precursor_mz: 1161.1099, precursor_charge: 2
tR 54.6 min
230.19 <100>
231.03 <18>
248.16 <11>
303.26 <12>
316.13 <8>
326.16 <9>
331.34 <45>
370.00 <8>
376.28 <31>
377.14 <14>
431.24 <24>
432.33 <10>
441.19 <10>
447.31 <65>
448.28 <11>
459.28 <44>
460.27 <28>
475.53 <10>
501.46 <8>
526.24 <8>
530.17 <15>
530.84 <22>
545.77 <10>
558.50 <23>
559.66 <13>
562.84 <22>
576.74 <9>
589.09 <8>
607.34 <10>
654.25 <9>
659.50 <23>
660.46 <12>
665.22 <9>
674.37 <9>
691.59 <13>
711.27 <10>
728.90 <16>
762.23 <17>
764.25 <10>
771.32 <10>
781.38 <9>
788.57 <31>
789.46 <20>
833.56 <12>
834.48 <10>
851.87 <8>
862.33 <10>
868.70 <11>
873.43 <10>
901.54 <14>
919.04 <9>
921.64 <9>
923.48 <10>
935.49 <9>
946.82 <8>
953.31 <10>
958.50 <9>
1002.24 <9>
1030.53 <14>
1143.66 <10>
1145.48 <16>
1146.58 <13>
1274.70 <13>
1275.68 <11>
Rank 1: [TMT6plex]-TQVTELEDELTAAEDAK[TMT6plex]
Confidence: 0.99
PTMs: a TMT 6/10/11-plex tag on the N-terminus and a TMT 6/10/11-plex tag on K17
Elemental formula: C93[13C]8H167N21[15N]2O38
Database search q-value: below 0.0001
Observed mass: 2320.205 Da
Assignments: 376.28 [y(1)] | 447.31 [y(2)] | 691.59 [y(4)] | 762.23 [y(5)] | 833.56 [y(6)] | 589.09 [y(9)^2] | 331.34 [b(1)] | 459.28 [b(2)] | 558.50 [b(3)] | 659.50 [b(4)] | 788.57 [b(5)] | 901.54 [b(6)] | 1030.53 [b(7)] | 1145.48 [b(8)] | 1274.70 [b(9)] | 674.37 [y(4)-17] | 441.19 [b(2)-18] | 771.32 [b(5)-17] | 303.26 [a(1)] | 431.24 [a(2)] | 873.43 [a(6) or y(14)-18^2] | 448.28 [y(2) isotope] | 660.46 [b(4) isotope] | 789.46 [b(5) isotope] | 1146.58 [b(8) isotope] | 1275.68 [b(9) isotope]

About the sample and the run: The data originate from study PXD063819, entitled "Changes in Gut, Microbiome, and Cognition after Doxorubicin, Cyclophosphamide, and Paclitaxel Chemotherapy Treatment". Organism(s): Mus musculus. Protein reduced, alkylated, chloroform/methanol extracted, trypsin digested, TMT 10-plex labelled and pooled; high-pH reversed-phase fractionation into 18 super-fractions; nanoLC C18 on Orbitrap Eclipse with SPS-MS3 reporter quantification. Protease: trypsin. Instrument used: Orbitrap Eclipse. Fragment masses are of low resolution, good to about 0.5 m/z.